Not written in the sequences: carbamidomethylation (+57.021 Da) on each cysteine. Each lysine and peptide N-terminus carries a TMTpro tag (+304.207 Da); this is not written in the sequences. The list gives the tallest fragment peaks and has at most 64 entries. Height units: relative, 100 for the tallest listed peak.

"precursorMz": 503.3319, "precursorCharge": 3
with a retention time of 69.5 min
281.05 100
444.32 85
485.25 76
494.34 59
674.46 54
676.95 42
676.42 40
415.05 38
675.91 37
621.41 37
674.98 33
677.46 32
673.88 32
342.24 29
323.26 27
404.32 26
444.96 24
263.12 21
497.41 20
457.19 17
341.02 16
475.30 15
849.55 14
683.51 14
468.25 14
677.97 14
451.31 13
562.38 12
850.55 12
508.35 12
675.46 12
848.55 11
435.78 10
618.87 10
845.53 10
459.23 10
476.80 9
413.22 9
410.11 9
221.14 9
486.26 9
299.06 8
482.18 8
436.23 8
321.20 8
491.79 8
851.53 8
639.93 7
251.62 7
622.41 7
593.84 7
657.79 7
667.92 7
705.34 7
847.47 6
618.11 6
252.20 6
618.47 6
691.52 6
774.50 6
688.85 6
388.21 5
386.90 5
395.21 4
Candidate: RLVVDLGK
Confidence: 0.99
Mods: only the fixed ones; Molecular formula: C56[13C]14H124N14[15N]4O17; Precursor mass error: -0.3 ppm; Bond coverage: 5 of 7; Neutral mass: 1506.974 Da; Stretches of unproven order: R1-L2
What each peak is: b5++ (444.32), y3+ (621.41), p-H2O+++ (497.41), y6++ (468.25), y1+ (451.31), y2+ (508.35), b6-H2O++ (491.79), y3+ isotope (622.41), b4++ (386.90)

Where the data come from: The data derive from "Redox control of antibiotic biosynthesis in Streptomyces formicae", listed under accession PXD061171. Taxonomy: Streptomyces formicae. Experimental condition: material: whole-cell biomass; medium: SFM agar; time: 5 days growth. Peptides were produced with trypsin as the protease. The fragmentation method was CID, and the measurements were made on Orbitrap Eclipse. The fragment scans are low resolution (about ±0.5 m/z).